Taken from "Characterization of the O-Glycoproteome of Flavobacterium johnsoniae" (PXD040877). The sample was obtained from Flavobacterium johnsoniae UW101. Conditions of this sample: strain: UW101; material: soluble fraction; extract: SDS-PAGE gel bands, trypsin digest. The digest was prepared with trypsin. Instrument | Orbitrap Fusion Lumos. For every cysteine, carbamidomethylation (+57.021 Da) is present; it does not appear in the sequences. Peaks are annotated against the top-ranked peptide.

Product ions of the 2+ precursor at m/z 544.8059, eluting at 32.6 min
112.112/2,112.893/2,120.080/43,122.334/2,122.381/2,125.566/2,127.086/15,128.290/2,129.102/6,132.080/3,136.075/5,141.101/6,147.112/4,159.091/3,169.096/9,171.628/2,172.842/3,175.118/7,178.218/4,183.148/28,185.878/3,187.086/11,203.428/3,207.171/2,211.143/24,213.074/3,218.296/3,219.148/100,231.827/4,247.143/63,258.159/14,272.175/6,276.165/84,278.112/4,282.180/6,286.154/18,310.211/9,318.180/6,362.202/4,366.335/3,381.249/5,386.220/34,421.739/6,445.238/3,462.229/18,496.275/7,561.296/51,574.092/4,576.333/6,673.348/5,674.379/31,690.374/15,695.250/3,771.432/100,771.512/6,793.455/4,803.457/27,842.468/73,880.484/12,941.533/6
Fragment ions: 175.118 [y1] | 276.165 [y2] | 462.229 [y4] | 561.296 [y5] | 674.379 [y6] | 771.432 [y7] | 386.220 [y7^2+] | 842.468 [y8] | 421.739 [y8^2+] | 941.533 [y9] | 247.143 [b2] | 318.180 [b3] | 219.148 [a2] | 141.101 [int. AP-CO] | 169.096 [int. AP] | 183.148 [int. PL-CO] | 211.143 [int. PL] | 282.180 [int. APL] | 310.211 [int. PLV] | 381.249 [int. VAPL] | 496.275 [int. PLVAD] | 120.080 [imm F]
Call: FVAPLVADTR
Certainty: confident
Modifications: none
Error: -4.9 ppm
Backbone bonds with an ion: 8 of 9
From protein: Sodium/hydrogen exchanger (Fjoh_5016, A5F9V8)
Observed mass: 1087.597 Da
Likely interfering peptide: VWINLTNTK (2+, m/z 544.81): 147.112 [y1] | 286.154 [b2] | 362.202 [y3] | 576.333 [y5] | 690.374 [y6] | 803.457 [y7]